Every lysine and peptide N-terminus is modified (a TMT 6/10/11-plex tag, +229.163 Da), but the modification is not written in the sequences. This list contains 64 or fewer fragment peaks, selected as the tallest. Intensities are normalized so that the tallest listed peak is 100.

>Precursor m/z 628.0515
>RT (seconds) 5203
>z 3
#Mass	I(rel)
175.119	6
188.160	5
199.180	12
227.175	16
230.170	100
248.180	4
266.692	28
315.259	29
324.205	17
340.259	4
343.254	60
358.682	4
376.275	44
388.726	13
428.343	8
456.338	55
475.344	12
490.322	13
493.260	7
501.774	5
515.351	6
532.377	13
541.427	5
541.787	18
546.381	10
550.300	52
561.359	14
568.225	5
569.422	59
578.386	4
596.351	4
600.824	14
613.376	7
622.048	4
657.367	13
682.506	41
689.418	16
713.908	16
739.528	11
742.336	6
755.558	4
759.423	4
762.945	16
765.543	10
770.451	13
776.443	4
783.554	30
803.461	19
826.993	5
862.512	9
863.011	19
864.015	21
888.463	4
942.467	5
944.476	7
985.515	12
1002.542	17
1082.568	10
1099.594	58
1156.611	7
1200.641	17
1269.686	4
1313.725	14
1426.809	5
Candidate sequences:
1) LIILTPPEEDRK | high
Mods: only the fixed ones; Formula: C80[13C]8H150N18[15N]2O24; Monoisotopic mass: 1881.1341 Da; Error: -0.8 ppm; Explained intensity: 79%; Cleavages seen: 10 of 11; Residues the ladder does not order: P7-E8
Fragment assignments: 376.275 (y1) | 532.377 (y2) | 266.692 (y2^2) | 324.205 (y3^2) | 776.443 (y4) | 388.726 (y4^2) | 1002.542 (y6) | 501.774 (y6^2) | 1099.594 (y7) | 550.300 (y7^2) | 1200.641 (y8) | 600.824 (y8^2) | 1313.725 (y9) | 657.367 (y9^2) | 1426.809 (y10) | 713.908 (y10^2) | 770.451 (y11^2) | 343.254 (b1) | 456.338 (b2) | 569.422 (b3) | 682.506 (b4) | 783.554 (b5) | 515.351 (y2-NH3) | 759.423 (y4-NH3) | 888.463 (y5-NH3) | 985.515 (y6-NH3) | 493.260 (y6-NH3^2) | 1082.568 (y7-NH3) | 541.787 (y7-NH3^2) | 765.543 (b5-H2O) | 315.259 (a1) | 428.343 (a2) | 541.427 (a3) | 755.558 (a5) | 622.048 (precursor-H2O^3) | 199.180 (internal II-CO) | 227.175 (internal II) | 340.259 (internal IIL) | 568.225 (internal PPEED) | 230.170 (intact tag)

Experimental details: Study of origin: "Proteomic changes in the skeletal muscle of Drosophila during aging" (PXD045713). Sample: Drosophila melanogaster. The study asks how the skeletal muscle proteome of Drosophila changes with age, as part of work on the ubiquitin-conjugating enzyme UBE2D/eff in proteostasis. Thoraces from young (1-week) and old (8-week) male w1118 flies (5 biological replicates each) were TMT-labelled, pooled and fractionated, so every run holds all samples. Recorded for this sample: run type: fraction series; strain: w1118; material: thorax (skeletal muscle), male; mixed conditions: age 1 week and 8 weeks; fraction: 8. Peptides were produced with trypsin as the protease. Acquired on Orbitrap Fusion with HCD.